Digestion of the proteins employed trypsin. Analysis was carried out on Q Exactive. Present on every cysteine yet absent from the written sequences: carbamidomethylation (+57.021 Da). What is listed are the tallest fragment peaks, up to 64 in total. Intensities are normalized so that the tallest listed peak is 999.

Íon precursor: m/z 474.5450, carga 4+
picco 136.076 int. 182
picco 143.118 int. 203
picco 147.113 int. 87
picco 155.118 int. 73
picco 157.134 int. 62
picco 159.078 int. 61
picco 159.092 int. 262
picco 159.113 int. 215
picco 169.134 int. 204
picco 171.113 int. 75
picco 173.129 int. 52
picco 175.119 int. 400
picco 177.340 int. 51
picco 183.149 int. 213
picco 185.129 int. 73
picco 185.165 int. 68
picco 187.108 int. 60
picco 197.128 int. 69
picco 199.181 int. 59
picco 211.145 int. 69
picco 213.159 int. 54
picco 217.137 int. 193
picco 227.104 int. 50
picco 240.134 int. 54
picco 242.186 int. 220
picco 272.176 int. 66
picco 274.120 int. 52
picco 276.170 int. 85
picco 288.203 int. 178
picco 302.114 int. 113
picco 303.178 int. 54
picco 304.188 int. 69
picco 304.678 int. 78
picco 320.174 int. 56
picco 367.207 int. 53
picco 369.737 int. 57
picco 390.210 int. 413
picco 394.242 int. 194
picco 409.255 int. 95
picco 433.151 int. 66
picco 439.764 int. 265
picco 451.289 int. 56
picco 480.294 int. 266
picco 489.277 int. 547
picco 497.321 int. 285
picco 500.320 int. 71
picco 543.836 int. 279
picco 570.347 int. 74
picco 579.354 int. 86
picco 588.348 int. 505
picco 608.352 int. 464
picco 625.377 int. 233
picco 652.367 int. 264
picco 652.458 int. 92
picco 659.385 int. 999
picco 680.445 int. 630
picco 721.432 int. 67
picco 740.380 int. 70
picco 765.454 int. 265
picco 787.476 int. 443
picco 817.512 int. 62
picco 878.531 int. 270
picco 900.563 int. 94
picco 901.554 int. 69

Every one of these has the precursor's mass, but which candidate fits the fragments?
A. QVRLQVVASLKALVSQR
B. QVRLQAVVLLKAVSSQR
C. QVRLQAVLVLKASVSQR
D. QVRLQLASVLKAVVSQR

QVRLQLASVLKAVVSQR, listed as D. Per candidate, the matched b and y ions number 6 for A, 5 for B, 6 for C and 15 for D.

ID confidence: 99%
Peak identities: 659.385 is y6, 489.277 is y4, 588.348 is y5, 608.352 is b5-NH3, 787.476 is y7, 390.210 is y3, 175.119 is y1, 497.321 is b4, 543.836 is y10^2, 480.294 is b4-NH3, 439.764 is b8-H2O^2, 625.377 is b5, 242.186 is LK internal, 159.113 is SV-CO internal, 143.118 is AV-CO internal, 394.242 is y7^2, 900.563 is y8, 579.354 is y11^2, 304.678 is b5-NH3^2, 171.113 is AV internal, 185.129 is LA internal, 500.320 is y9^2, 304.188 is b5-H2O^2, 185.165 is VL-CO internal, 721.432 is b6-NH3, 157.134 is LA-CO internal, 159.078 is AS internal, 187.108 is SV internal, 369.737 is b6^2, 213.159 is VL internal, 303.178 is y2, 367.207 is b3-NH3